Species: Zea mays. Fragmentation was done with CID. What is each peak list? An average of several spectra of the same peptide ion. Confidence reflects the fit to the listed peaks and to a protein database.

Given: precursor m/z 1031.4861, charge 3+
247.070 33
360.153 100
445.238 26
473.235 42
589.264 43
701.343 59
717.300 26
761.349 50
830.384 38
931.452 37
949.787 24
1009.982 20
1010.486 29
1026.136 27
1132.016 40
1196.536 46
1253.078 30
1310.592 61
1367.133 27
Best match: MDIIDLEDETIDAEILNSMAVTNDHFK - 0.90
Modifications: none; Molecular formula: C132H210N32O49S2; Calculated monoisotopic mass: 3091.4366 Da; Intensity explained: 84%; Bond coverage: 9 of 26; Residues whose order the peaks leave open: M1-D2, D8-E9, T10-M19, A20-V21, T22-K27
Annotation:
761.349: y6
931.452: y8
1009.982: y18++
1132.016: y20++
1196.536: y21++
1253.078: y22++
1310.592: y23++
1367.133: y24++
247.070: b2
360.153: b3
473.235: b4
701.343: b6
830.384: b7
445.238: a4
1010.486: y18++ isotope